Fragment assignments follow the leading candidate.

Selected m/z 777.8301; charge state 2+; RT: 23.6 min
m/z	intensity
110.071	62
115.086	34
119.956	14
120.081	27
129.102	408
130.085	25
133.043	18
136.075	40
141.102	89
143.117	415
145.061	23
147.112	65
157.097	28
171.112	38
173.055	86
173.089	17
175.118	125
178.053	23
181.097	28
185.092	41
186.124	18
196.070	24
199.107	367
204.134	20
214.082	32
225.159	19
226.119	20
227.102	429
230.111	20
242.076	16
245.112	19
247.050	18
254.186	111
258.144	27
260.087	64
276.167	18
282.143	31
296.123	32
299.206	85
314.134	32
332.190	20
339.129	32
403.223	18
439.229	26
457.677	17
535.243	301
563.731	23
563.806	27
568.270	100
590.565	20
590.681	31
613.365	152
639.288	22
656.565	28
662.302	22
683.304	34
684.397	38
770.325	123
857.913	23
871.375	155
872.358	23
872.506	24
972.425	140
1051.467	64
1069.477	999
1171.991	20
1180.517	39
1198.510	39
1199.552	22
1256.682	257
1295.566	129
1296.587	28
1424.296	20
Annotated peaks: 175.12: y1 | 276.17: y2 | 439.23: y3 | 568.27: y4 | 683.30: y5 | 770.33: y6 | 871.38: y7 | 972.43: y8 | 1069.48: y9 | 535.24: y9^2 | 1198.51: y10 | 1295.57: y11 | 173.06: b2 | 260.09: b3 | 872.36: b9 | 1051.47: y9-H2O | 1180.52: y10-H2O | 639.29: y11-H2O^2 | 242.08: b3-H2O | 339.13: b4-H2O | 145.06: a2 | 157.10: internal SP-CO | 171.11: internal PT-CO | 181.10: internal PT-H2O | 185.09: internal SP | 199.11: internal PT | 227.10: internal PE | 296.12: internal SPE-H2O | 314.13: internal SPE | 136.08: imm. Y
Putative peptide: DGSPEPTTSDEYTR
ID confidence: confident, 99%
Formula: C63H95N17O29 | Calculated mass: 1553.6482 Da | Precursor mass error: -1.6 ppm | Intensity explained: 60% | Bond coverage: 12 of 13 | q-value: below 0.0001 | Observed mass: 1553.646 Da

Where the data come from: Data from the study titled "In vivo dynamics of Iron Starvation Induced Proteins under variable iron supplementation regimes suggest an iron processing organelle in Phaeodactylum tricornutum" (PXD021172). The biological material was derived from Phaeodactylum tricornutum. Experimental condition: material: cells. Protease: trypsin. Source instrument: Q Exactive Plus.